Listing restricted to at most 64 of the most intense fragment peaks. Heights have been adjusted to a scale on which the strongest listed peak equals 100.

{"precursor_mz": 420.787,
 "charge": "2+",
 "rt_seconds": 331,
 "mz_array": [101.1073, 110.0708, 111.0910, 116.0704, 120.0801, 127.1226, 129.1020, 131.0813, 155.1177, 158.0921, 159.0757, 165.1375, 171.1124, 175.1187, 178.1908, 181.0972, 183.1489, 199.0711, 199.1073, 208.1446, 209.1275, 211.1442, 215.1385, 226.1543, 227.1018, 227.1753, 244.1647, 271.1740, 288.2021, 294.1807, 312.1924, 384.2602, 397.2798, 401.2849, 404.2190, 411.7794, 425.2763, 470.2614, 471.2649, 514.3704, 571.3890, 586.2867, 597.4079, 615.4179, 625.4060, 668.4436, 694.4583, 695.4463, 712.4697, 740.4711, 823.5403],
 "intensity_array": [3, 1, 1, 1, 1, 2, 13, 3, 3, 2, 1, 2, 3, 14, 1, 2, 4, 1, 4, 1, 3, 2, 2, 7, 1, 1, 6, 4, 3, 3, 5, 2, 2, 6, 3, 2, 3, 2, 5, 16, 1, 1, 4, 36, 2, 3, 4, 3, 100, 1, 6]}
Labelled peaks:
y1: 175.12
y2: 288.20
y3: 401.28
y4: 514.37
y5: 615.42
y6: 712.47
b2: 226.15
y1-NH3: 158.09
y2-NH3: 271.17
y3-NH3: 384.26
y5-H2O: 597.41
y6-H2O: 694.46
y6-NH3: 695.45
b2-H2O: 208.14
b2-NH3: 209.13
a1: 101.11
p-H2O++: 411.78
int. PT-CO: 171.11
int. PT-H2O: 181.10
int. PT: 199.11
int. TL: 215.14
int. LI: 227.18
int. PTL-H2O: 294.18
int. PTL: 312.19
int. PTLI: 425.28
First choice: KPTLILR
How sure: very strong, 99%
Mods: none | Monoisotopic mass: 839.5593 Da | Share of listed intensity explained: 76% | Cleavages seen: 6 of 6 | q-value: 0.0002 | Observed mass: 839.559 Da | Residues whose order the peaks leave open: none

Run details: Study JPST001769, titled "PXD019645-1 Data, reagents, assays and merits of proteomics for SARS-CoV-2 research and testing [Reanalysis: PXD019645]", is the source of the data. Proteolysis was carried out with trypsin. Note that the instrument was Orbitrap Fusion Lumos.